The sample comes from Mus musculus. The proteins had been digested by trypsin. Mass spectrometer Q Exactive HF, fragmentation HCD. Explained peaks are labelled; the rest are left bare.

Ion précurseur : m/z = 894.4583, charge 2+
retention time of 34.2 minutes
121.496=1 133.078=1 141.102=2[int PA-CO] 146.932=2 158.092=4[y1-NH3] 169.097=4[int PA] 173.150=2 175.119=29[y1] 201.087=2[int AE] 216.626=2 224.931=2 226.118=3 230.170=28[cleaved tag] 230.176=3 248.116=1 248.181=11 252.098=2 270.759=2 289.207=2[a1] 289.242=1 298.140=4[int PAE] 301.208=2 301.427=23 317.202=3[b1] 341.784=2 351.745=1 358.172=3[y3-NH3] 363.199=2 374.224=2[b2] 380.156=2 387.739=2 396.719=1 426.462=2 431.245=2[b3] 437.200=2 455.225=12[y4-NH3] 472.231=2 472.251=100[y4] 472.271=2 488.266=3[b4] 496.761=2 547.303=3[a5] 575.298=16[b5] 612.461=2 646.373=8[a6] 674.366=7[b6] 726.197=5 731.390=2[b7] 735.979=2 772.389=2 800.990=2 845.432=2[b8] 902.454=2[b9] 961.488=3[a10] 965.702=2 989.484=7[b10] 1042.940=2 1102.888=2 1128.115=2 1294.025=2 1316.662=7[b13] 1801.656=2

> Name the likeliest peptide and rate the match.
[+229.1629]-SGGGSVGNGSVLDPAER
Estimated confidence: 0.99